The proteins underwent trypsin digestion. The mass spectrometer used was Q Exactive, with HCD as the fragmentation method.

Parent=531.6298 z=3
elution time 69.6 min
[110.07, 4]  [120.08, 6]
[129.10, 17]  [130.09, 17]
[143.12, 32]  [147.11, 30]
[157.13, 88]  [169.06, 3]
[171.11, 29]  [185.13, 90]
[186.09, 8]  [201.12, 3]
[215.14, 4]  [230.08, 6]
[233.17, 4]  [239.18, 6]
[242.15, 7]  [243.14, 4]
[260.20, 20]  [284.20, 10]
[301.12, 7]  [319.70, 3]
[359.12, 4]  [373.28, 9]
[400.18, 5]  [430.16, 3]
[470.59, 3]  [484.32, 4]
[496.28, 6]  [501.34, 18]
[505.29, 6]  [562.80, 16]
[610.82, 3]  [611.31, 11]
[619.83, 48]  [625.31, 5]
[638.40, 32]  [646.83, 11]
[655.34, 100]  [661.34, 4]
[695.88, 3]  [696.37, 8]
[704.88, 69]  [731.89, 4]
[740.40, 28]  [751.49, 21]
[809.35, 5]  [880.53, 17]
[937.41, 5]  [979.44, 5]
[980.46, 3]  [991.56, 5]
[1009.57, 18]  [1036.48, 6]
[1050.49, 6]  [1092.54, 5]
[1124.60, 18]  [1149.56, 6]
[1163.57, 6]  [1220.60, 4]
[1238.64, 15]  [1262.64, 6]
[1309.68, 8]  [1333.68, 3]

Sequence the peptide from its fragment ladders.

Taking the precursor at m/z 531.6298 with its charge of 3+, we get a neutral mass of 1591.868 Da.

y ladder, starting at 19.018 for water plus a proton, read from the C-terminus:
y1 147.11: +128.09 = K
y2 260.20: +113.09 = L/I
y3 373.28: +113.08 = L/I
y4 501.34: +128.06 = Q
y5 638.40: +137.06 = H
y6 751.49: +113.09 = L/I
y7 880.53: +129.04 = E
y8 1009.57: +129.04 = E
y9 1124.60: +115.03 = D
y10 1238.64: +114.04 = N
y11 1309.68: +71.04 = A
MH+ - last y ion: 283.19 = a gap of unknown composition

b series from the N-terminal end, starting value H+ (1.007):
b2 185.13: +184.12 = possibly A + L/I (order not shown)
b3 284.20: +99.07 = V
b? 1092.54: +808.34 = a gap of unknown composition
b? 1220.60: +128.06 = Q
b? 1333.68: +113.08 = L/I
What is left from the last b ion to MH+ less water: 241.18 = possibly K + L/I (order not shown)

Combined: [184.12 Da]VANDEELHQLLK. These steps give only the mass of each gap. Leu and Ile weigh the same, so both are written L.

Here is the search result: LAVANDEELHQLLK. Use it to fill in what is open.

184.12 = LA (calculated 184.121)
The whole peptide comes to 1591.857 Da, against 1591.868 measured.

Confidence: 99%
Annotated peaks:
110.07,imm H
129.10,y1-H2O
130.09,y1-NH3
143.12,internal AV-CO
147.11,y1
157.13,a2
171.11,internal AV
185.13,b2
186.09,internal AN
215.14,internal EL-CO
230.08,internal ND
242.15,internal QL
243.14,internal EL
260.20,y2
284.20,b3
301.12,internal AND
319.70,y5++
359.12,internal NDE
373.28,y3
400.18,internal VAND
430.16,internal ANDE
484.32,y4-NH3
496.28,y8-H2O++
501.34,y4
505.29,y8++
562.80,y9++
610.82,y10-H2O++
611.31,y10-NH3++
619.83,y10++
638.40,y5
646.83,y11-NH3++
655.34,y11++
695.88,y12-H2O++
696.37,y12-NH3++
704.88,y12++
731.89,y13-NH3++
740.40,y13++
751.49,y6
880.53,y7
991.56,y8-H2O
1009.57,y8
1092.54,b10
1124.60,y9
1220.60,b11
1238.64,y10
1309.68,y11
1333.68,b12